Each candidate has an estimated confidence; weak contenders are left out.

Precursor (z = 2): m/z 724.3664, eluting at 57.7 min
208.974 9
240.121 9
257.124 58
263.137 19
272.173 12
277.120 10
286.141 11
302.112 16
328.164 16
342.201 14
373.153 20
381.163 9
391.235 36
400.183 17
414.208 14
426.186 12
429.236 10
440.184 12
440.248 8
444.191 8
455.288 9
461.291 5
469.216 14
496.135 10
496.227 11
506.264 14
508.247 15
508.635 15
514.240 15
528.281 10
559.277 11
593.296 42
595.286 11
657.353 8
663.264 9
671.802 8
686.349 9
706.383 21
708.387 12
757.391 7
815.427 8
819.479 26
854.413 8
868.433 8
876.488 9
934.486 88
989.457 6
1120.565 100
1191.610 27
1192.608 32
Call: ANAAWDILSDLMK (very high, 99%)
Chemical formula: C64H102N16O20S
Theoretical neutral mass: 1446.7177 Da
Error: +0.4 ppm
Explained intensity: 64%
Bonds covered: 8 of 12
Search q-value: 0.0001
Measured neutral mass: 1446.718 Da
Interpreted peaks:
ion	m/z
y9	1120.565
y8	934.486
b3	257.124
y5	593.296
y3	391.235
y10 iso1	1192.608
y10	1191.610
y7	819.479
y6	706.383
int. AWD	373.153
int. WD	302.112
b4	328.164
b5	514.240
y4	506.264
int. DIL	342.201
b5-H2O	496.227
int. DILS	429.236
int. WDIL	528.281
int. AAWD	444.191

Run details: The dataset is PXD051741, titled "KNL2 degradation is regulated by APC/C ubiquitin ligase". The biological source of the sample is Arabidopsis thaliana. Experimental condition: extract: IgG bead affinity purification, in-gel tryptic digest. The proteins had been digested by trypsin. Which instrument? maXis.